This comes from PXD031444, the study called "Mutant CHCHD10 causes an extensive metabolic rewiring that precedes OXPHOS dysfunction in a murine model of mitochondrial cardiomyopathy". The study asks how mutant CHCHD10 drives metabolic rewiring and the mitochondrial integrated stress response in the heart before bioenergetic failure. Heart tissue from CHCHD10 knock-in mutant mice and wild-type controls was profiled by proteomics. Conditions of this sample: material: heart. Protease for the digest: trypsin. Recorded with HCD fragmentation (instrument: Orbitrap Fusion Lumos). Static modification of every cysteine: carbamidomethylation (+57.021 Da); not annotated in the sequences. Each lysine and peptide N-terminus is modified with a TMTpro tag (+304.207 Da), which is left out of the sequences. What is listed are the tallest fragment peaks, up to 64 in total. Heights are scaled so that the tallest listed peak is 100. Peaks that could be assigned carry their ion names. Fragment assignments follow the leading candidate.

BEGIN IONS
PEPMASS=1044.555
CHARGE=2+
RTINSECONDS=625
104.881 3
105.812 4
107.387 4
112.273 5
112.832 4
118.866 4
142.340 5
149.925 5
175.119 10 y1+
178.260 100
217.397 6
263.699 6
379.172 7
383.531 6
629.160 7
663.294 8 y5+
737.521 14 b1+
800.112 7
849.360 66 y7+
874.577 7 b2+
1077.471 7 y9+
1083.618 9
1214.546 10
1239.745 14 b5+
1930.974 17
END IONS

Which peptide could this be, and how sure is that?
KHHLDGETEEER (almost certain)